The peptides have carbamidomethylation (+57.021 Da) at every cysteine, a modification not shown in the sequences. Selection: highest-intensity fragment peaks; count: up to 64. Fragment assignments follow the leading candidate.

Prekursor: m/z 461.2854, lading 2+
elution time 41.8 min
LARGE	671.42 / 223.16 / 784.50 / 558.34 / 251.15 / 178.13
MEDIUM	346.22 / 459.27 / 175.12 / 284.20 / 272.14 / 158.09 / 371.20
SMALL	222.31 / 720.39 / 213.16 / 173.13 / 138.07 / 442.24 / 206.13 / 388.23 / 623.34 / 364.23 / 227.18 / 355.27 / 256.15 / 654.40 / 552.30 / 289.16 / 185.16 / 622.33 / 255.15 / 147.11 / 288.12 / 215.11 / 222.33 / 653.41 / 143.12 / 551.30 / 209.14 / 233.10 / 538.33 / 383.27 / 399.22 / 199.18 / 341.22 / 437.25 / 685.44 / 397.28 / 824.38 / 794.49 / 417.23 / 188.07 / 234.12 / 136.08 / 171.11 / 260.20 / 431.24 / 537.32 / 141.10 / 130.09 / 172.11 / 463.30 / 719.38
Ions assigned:
  175.12 y1+ +R
  289.16 y3+ +GG
  388.23 y4+ +V
  459.27 y5+ +A
  558.34 y6+ +V
  671.42 y7+ +L
  784.50 y8+ +I
  251.15 b2+ +HI
  364.23 b3+ +L
  463.30 b4+ +V
  158.09 y1-NH3+
  215.11 y2-NH3+
  272.14 y3-NH3+
  371.20 y4-NH3+
  442.24 y5-NH3+
  654.40 y7-NH3+
  346.22 b3-H2O+
  223.16 a2+
  143.12 VA-CO internal
  171.11 VA internal
  185.16 LV-CO internal
  199.18 IL-CO internal
  213.16 LV internal
  227.18 IL internal
  284.20 LVA internal
  383.27 LVAV internal
  397.28 ILVA internal
Best match: HILVAVGGR
Confidence: 99%
Modified residues: none; Elemental formula: C41H72N14O10; Calculated monoisotopic mass: 920.5556 Da; Precursor mass error: +0.7 ppm; Bonds covered: 7 of 8; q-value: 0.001; From protein: Glutathione reductase (KK1_029054, A0A151S302); Species: Cajanus cajan; Observed mass: 920.556 Da

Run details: The specimen is from Cajanus cajan. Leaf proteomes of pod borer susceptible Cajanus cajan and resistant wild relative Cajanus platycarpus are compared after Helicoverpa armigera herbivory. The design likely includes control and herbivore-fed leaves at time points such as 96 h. Protein cleavage by trypsin. The mass spectrometer was Q Exactive HF.